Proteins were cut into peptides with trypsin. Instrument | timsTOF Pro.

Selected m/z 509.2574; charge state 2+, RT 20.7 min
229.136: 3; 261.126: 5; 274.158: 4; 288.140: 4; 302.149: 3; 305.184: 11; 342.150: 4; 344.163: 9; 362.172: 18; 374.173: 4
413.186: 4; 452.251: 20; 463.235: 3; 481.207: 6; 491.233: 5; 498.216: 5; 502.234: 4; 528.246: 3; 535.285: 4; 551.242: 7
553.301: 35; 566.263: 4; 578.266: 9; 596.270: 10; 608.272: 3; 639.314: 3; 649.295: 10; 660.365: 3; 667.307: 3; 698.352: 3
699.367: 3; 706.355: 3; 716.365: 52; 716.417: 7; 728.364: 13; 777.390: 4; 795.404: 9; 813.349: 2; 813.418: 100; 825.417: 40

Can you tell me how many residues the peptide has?
Residues: 8.

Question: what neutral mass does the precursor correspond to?
The expression (m/z − 1.00728) × 2 evaluates to 1016.500 Da.

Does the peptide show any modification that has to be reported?
Yes. Modification(s): carbamidomethylation on the N-terminus.

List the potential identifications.
(cam)-FPYTFSAK (0.85); else something else (0.15)

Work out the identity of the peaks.
261.126: PY internal
274.158: a(2)
302.149: b(2)
305.184: y(3)
344.163: PYT-H2O internal
362.172: PYT internal
452.251: y(4)
535.285: y(5)-H2O
553.301: y(5)
566.263: b(4)
596.270: PYTFS internal
667.307: PYTFSA internal
698.352: y(6)-H2O
716.365: y(6)
795.404: y(7)-H2O
813.418: y(7)

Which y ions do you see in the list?
y3, y4, y5, y6 and y7.